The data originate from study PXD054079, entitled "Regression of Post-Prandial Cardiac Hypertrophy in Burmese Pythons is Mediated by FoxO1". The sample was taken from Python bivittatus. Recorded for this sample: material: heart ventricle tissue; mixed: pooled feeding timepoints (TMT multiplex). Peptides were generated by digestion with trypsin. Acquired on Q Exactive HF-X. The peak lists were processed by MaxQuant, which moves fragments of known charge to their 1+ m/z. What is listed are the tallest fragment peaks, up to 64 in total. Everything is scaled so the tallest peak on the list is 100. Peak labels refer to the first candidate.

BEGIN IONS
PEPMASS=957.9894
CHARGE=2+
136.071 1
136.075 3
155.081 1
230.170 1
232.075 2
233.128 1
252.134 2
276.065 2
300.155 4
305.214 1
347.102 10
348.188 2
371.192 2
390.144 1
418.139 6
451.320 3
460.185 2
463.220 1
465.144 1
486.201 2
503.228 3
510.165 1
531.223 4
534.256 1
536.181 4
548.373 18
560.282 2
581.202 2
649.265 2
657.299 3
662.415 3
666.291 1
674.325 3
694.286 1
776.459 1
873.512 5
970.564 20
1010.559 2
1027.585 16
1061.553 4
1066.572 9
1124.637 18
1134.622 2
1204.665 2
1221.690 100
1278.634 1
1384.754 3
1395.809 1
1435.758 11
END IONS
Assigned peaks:
ion	m/z
y1	451.32
y2	548.37
y3	662.42
y4	776.46
y5	873.51
y6	970.56
y7	1027.59
y8	1124.64
y9	1221.69
y10	1384.75
b2	232.08
b3	347.10
b4	418.14
b5	531.22
b6	694.29
y7-NH3	1010.56
y9-NH3	1204.67
a4	390.14
a5	503.23
a6	666.29
int. PG	155.08
int. PPG	252.13
int. C[+57.0215]D	276.07
int. DAL	300.16
int. C[+57.0215]DAL	460.19
int. DALY	463.22
int. PPGPPN	560.28
imm. Y	136.08
cleaved tag	305.21
Top hit: AC[+57.0215]DALYPPGPPNNPK[+304.2071] (99%)
Mods: carbamidomethylation on C2 and a TMTpro tag on K15
Calculated monoisotopic mass: 1913.9630 Da
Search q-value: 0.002
Organism: Python bivittatus